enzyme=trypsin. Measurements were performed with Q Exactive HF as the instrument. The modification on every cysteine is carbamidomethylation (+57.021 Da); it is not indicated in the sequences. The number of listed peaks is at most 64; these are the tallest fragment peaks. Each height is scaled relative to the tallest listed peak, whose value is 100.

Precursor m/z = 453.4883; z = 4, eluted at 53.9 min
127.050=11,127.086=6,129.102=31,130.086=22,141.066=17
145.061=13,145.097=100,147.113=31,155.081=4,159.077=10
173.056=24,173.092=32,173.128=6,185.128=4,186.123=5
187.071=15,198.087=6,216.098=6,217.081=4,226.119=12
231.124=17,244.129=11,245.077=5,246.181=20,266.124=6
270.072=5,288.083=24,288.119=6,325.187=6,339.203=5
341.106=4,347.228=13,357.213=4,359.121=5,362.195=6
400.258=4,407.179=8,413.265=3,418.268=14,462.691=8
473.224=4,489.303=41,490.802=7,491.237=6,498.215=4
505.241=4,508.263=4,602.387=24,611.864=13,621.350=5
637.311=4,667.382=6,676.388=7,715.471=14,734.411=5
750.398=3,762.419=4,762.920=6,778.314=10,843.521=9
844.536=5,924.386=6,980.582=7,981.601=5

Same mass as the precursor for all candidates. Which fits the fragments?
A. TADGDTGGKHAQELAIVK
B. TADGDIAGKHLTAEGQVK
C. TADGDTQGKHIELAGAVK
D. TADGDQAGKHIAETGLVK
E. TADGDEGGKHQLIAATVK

Candidate E: TADGDEGGKHQLIAATVK. Compare the matched b and y ions: 6 for A, 6 for B, 6 for C, 6 for D and 14 for E.

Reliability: firm
Labelled peaks: {"129.102": "y_1-H2O", "130.086": "y_1-NH3", "145.061": "internal-DG-CO", "145.097": "a_2", "147.113": "y_1", "155.081": "b_2-H2O", "159.077": "internal-AD-CO", "173.056": "internal-DG", "173.092": "b_2", "185.128": "internal-IA", "186.123": "internal-GK", "187.071": "internal-AD", "217.081": "internal-DE-CO", "226.119": "internal-AAT-H2O", "244.129": "internal-AAT", "245.077": "internal-DE", "246.181": "y_2", "266.124": "internal-HQ", "288.083": "internal-DGD", "288.119": "b_3", "347.228": "y_3", "357.213": "internal-IAAT", "359.121": "internal-ADGD", "400.258": "y_4-H2O", "413.265": "y_8-H2O++", "418.268": "y_4", "489.303": "y_5", "490.802": "y_9++", "602.387": "y_6", "611.864": "y_12++", "667.382": "y_13-H2O++", "676.388": "y_13++", "715.471": "y_7", "762.419": "y_15++", "762.920": "y_15++ isotope", "980.582": "y_9"}